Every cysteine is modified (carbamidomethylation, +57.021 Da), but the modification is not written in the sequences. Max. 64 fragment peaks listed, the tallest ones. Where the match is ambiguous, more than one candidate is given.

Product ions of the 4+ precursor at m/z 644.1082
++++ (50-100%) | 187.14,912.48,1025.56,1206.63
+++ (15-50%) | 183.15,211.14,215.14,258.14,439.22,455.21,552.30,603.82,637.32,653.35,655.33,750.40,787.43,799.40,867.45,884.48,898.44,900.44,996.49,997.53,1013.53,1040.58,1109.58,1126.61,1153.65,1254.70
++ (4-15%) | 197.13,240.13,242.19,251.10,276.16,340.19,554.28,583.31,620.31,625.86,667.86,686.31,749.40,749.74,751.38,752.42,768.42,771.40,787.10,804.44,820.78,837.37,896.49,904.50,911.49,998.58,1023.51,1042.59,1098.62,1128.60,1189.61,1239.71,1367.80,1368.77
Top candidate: LTLGDREVELLKPIEDVTIYEK
Probability: 99%
Theoretical neutral mass: 2572.4000 Da; Matched intensity: 61%; Bonds covered: 16 of 21
What each peak is: 183.15 [int. PI-CO] | 187.14 [a(2)] | 197.13 [b(2)-H2O] | 211.14 [int. PI] | 215.14 [b(2)] | 242.19 [int. LK] | 258.14 [y(2)-H2O] | 276.16 [y(2)] | 340.19 [int. PIE] | 439.22 [y(3)] | 455.21 [int. PIED] | 552.30 [y(4)] | 554.28 [int. PIEDV] | 603.82 [y(10)^2] | 653.35 [y(5)] | 655.33 [int. PIEDVT] | 667.86 [y(11)^2] | 749.40 [y(19)^3] | 749.74 [y(19)^3 isotope] | 752.42 [y(6)] | 787.10 [y(20)^3] | 787.43 [y(20)^3 isotope] | 820.78 [y(21)^3] | 867.45 [y(7)] | 884.48 [b(8)] | 911.49 [b(16)^2] | 996.49 [y(8)] | 1013.53 [b(9)] | 1098.62 [a(10)] | 1109.58 [y(9)] | 1126.61 [b(10)] | 1206.63 [y(10)] | 1367.80 [b(12)]

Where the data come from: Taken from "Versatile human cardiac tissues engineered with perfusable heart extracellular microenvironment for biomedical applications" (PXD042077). The origin of the sample is Sus scrofa domesticus. Experimental condition: material: decellularized heart extracellular matrix hydrogel. Peptides were generated by digestion with trypsin. Acquisition: HCD on Q Exactive HF.